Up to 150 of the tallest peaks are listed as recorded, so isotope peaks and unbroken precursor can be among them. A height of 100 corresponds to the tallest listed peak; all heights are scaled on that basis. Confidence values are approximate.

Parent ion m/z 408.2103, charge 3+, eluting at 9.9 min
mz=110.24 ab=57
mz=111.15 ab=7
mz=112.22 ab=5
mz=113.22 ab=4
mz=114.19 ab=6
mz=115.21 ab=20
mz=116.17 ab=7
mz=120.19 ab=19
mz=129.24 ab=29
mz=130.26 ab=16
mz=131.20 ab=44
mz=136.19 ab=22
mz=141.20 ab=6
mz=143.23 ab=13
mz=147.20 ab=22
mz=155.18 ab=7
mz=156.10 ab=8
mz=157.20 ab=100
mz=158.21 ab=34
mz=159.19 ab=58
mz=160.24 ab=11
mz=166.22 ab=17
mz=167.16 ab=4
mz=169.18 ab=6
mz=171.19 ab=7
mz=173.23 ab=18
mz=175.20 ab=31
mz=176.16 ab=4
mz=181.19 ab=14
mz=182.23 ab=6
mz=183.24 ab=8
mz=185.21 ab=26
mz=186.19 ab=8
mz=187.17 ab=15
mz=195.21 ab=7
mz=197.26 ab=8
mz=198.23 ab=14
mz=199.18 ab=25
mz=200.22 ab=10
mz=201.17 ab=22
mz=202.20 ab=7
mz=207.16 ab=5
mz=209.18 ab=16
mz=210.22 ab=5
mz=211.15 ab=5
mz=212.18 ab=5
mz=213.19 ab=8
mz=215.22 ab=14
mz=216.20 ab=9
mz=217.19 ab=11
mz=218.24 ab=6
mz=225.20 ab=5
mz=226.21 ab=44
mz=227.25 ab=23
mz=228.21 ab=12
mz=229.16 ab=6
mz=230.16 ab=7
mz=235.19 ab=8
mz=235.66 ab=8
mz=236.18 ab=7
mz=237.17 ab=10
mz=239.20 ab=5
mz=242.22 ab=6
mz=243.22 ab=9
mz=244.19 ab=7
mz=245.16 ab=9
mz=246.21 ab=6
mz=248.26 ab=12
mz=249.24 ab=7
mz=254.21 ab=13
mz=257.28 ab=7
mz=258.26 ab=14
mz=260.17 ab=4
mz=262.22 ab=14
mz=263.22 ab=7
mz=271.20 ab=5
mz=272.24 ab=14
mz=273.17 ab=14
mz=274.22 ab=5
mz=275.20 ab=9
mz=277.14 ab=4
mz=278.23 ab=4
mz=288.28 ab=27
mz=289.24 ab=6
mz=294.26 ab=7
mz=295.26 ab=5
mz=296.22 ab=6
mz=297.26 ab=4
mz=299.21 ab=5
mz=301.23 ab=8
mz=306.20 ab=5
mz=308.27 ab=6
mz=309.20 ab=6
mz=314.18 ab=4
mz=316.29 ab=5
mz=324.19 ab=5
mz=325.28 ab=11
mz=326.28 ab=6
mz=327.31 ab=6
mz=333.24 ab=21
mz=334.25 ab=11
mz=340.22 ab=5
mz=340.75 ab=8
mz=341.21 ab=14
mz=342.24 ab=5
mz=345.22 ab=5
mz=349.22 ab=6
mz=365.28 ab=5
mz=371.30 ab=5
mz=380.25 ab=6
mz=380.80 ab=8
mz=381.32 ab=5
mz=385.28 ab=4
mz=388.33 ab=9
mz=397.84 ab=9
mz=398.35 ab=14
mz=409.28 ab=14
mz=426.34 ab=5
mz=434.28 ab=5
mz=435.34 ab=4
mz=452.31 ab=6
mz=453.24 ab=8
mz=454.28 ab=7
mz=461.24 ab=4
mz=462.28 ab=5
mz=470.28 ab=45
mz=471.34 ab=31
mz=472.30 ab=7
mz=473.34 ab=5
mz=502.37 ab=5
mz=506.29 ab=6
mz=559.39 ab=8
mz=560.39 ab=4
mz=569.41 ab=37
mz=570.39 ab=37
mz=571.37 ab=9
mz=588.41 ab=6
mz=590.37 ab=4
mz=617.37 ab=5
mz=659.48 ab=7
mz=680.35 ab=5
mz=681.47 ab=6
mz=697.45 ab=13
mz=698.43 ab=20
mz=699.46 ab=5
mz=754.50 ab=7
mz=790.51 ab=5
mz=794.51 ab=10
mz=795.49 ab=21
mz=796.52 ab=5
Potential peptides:
- ALEDPQVHASR, 99%
PTMs: none | Molecular formula: C51H83N17O18 | Calculated monoisotopic mass: 1221.6102 Da | Error: -0.9 ppm | Bonds covered: 9 of 10 | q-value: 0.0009 | Measured neutral mass: 1221.609 Da | Residues whose order the peaks leave open: A1-L2
Fragment ions: y1 at 175.20, y2 at 262.22, y3 at 333.24, y4 at 470.28, y5 at 569.41, y6 at 697.45, y7 at 794.51, y7²⁺ at 397.84, b2 at 185.21, b3 at 314.18, y2-NH3 at 245.16, y4-NH3 at 453.24, a2 or y1-H2O at 157.20, H immonium at 110.24

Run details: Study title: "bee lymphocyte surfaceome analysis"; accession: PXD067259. Organism: Apis mellifera. Sample conditions: material: hemocytes; extract: cell-surface tryptic shaving peptides. The protein sample was treated with trypsin for digestion. Data were collected with HCD fragmentation on Orbitrap Exploris 240. Expect fragment mass errors of up to 0.5 m/z.